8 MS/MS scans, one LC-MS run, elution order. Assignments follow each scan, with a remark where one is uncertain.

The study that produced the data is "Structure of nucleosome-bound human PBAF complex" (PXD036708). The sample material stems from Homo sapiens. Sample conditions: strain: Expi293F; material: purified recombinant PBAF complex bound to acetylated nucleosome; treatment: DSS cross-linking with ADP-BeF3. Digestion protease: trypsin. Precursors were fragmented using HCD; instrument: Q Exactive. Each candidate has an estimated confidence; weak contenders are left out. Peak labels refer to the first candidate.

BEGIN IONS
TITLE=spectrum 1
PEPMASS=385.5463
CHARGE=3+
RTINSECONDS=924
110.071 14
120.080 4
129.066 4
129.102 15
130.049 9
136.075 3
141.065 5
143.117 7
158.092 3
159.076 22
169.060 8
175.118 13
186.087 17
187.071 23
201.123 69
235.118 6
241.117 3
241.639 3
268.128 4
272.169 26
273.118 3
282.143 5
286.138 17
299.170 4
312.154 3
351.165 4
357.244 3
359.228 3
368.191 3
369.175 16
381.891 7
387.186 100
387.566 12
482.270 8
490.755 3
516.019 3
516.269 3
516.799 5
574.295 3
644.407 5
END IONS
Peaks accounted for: -
Putative peptide: no confident match
Precursor neutral mass: 1153.617 Da

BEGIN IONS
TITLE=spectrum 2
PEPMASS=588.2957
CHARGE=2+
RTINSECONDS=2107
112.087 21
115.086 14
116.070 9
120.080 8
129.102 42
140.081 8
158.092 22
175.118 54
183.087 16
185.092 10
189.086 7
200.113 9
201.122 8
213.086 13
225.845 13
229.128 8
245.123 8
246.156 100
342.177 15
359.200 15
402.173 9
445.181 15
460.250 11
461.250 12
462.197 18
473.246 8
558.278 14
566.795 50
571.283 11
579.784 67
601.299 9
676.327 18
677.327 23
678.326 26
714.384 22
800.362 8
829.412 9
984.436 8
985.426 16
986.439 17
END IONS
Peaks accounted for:
imm. R-NH3 112.087
imm. F 120.080
y1-NH3 158.092
y1 175.118
b1 200.113
y2-NH3 245.123
y3-NH3 342.177
y3 359.200
b3-NH3 445.181
y4 473.246
prec-NH3 2+ 579.784
y5 601.299
y6 714.384
b6-NH3 800.362
y7 829.412
b8-NH3 984.436
Putative peptide: (carb)-RFDLQNPSR [90%]
Chemical formula: C49H78N18O16 | Share of listed intensity explained: 39% | Backbone bonds with an ion: 7 of 8 | Precursor neutral mass: 1174.577 Da

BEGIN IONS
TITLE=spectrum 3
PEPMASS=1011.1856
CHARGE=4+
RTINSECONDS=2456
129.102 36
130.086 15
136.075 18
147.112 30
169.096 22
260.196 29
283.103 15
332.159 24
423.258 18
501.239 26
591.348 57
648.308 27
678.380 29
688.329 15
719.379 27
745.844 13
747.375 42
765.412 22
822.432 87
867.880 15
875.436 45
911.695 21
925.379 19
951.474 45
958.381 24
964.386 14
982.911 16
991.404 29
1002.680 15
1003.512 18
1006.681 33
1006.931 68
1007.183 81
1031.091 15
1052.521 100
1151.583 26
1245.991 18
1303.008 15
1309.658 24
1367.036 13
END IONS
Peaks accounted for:
y1-H2O 129.102
y1-NH3 130.086
imm. Y 136.075
y1 147.112
int PA 169.096
y2 260.196
int GQD(-h2o) 283.103
int PAY 332.159
y3 423.258
b4 501.239
y5 591.348
b5 648.308
y6 678.380
b12 2+ 688.329
a6 719.379
b13 2+ 745.844
b6 747.375
y7 765.412
y8 822.432
b15 2+ 867.880
b7 875.436
b24 3+ 911.695
y9 951.474
b26 3+ 964.386
b17 2+ 982.911
prec-H2O 4+ 1006.681
prec-NH3 4+ 1006.931
prec-NH3 4+ isotope 1007.183
b28 3+ 1031.091
y10 1052.521
y11 1151.583
b22 2+ 1245.991
b23 2+ 1303.008
y13 1309.658
b24 2+ 1367.036
Putative peptide: TRNEFVQKGEADDEDDDEDGQD(-h2o)NQGTVTEGSSPAYLK [30%]; else TRNEFVQKGEADDEDDDED(-h2o)GQDNQGTVTEGSSPAYLK [30%]; else TRNEFVQKGEADDEDDDE(-h2o)DGQDNQGTVTEGSSPAYLK [10%]; else TRNEFVQKGEADDEDDD(-h2o)EDGQDNQGTVTEGSSPAYLK [10%]; else another sequence or form [20%]
Precursor neutral mass: 4040.713 Da

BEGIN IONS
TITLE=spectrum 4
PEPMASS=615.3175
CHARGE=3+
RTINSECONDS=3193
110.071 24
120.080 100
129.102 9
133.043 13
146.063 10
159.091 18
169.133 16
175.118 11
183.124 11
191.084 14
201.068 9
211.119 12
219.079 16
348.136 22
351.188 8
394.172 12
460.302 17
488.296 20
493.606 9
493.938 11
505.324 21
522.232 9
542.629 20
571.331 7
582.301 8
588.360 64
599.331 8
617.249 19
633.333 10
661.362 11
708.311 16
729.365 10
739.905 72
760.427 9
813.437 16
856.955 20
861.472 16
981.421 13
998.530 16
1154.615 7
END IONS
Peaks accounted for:
imm. H 110.071
imm. F 120.080
y1 175.118
a2 191.084
b2-H2O 201.068
b2 219.079
b3-H2O 348.136
y14 3+ 493.606
y14 3+ isotope 493.938
y15 3+ 542.629
y12-NH3 2+ 633.333
y6 661.362
y14 2+ 739.905
y7 760.427
y15 2+ 813.437
y16 2+ 856.955
y8 861.472
y9 998.530
y11 1154.615
Putative peptide: MSFPVQGVHTVAQTVSR [99%]
Chemical formula: C80H130N24O24S | Share of listed intensity explained: 56% | Backbone bonds with an ion: 9 of 16 | Precursor neutral mass: 1842.931 Da

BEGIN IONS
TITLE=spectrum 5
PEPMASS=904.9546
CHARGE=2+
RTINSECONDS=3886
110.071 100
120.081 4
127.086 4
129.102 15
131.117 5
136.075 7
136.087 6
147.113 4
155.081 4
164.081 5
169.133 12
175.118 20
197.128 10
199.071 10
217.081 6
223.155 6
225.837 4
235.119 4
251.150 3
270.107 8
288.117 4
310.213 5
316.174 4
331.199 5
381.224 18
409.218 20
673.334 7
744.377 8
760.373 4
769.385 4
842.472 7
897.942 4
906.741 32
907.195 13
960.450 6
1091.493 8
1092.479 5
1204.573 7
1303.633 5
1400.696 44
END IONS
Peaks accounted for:
imm. H 110.071
int PV-CO 169.133
y1 175.118
int PV 197.128
int SE-H2O 199.071
int SE 217.081
int LH-CO 223.155
int HP 235.119
int LH 251.150
int SEA-H2O 270.107
int SEA 288.117
int PVL 310.213
a4 381.224
b4 409.218
y5 673.334
y6 744.377
y13-H2O 2+ 760.373
y13 2+ 769.385
y8 960.450
y9 1091.493
y10 1204.573
y11 1303.633
y12 1400.696
Putative peptide: ASLHPVLMSEAPWNTR [99%]
Chemical formula: C80H125N23O23S | Share of listed intensity explained: 72% | Backbone bonds with an ion: 9 of 15 | Precursor neutral mass: 1807.895 Da

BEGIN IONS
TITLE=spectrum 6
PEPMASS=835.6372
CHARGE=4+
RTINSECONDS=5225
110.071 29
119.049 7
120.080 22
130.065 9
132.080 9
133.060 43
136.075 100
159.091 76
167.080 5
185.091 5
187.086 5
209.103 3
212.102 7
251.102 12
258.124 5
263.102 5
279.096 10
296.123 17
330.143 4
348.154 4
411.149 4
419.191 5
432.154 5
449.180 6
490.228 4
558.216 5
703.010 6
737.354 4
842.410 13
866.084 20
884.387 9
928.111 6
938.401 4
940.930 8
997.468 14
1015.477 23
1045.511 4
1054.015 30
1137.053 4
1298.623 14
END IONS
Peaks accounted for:
imm. H 110.071
imm. F 120.080
y1 133.060
imm. Y 136.075
imm. W 159.091
int PS-H2O 167.080
int PS 185.091
b2 212.102
int SY 251.102
int AW 258.124
int FD 263.102
y2-NH3 279.096
y2 296.123
int PSY-H2O 330.143
int PSY 348.154
y3 411.149
int PSYA 419.191
int WFD 449.180
int PSYAA 490.228
y4 558.216
b18 3+ 703.010
b22 3+ 842.410
b23 3+ 866.084
b15 2+ 884.387
b24 3+ 928.111
b16 2+ 940.930
b17 2+ 997.468
b26 3+ 1015.477
b18 2+ 1054.015
b20-H2O 2+ 1137.053
b23 2+ 1298.623
Putative peptide: NPDLHEDNVTEQTHHIIIPSYAAWFDYN [90%]
Chemical formula: C151H211N39O48 | Share of listed intensity explained: 91% | Backbone bonds with an ion: 11 of 27 | Precursor neutral mass: 3338.520 Da

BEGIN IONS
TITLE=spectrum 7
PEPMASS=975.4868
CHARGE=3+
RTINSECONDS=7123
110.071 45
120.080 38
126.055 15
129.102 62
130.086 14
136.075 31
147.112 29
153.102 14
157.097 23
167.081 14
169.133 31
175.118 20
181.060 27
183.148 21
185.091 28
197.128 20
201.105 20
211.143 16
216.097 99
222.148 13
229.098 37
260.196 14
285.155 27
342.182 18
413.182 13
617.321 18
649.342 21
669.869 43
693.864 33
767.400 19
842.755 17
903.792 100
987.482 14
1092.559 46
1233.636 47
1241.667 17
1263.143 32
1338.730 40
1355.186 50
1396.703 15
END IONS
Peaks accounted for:
y1-H2O 129.102
y1-NH3 130.086
y1 147.112
b2 216.097
y2 260.196
a3 285.155
int PML 342.182
int PSPM 413.182
y12 2+ 669.869
y25 3+ 903.792
y18 2+ 987.482
y20 2+ 1092.559
y11 1241.667
y23 2+ 1263.143
y12 1338.730
y25 2+ 1355.186
Putative peptide: SQPSPMLPLPVAEGC(cam)PPPALTEEMLLK with a sodium ion in place of a proton (+21.982 Da); the site is not settled [40%]; else another sequence or form [60%]
Precursor neutral mass: 2923.439 Da

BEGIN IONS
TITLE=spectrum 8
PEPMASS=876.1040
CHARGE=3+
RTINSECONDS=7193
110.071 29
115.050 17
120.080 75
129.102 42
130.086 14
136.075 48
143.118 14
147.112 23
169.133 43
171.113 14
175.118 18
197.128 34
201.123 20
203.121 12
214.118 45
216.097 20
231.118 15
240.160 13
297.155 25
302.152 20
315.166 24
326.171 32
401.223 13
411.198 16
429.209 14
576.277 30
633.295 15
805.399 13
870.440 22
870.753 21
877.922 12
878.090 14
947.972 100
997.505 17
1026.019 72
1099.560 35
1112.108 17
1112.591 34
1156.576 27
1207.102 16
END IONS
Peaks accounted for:
b1 115.050
imm. F 120.080
y1-H2O 129.102
y1-NH3 130.086
y1 147.112
int VP-CO 169.133
int VP 197.128
int VT 201.123
b2 214.118
int TN 216.097
b3-H2O 297.155
b3 315.166
int PVE 326.171
b4-H2O 411.198
b4 429.209
b5 576.277
b6 633.295
y16 2+ 947.972
y17 2+ 997.505
y18 2+ 1026.019
y19 2+ 1099.560
y20 2+ 1156.576
y21 2+ 1207.102
Putative peptide: (carb)-AVTNFGVPVEVFDSEEAEIFQKK [40%]; else another sequence or form [60%]
Precursor neutral mass: 2625.290 Da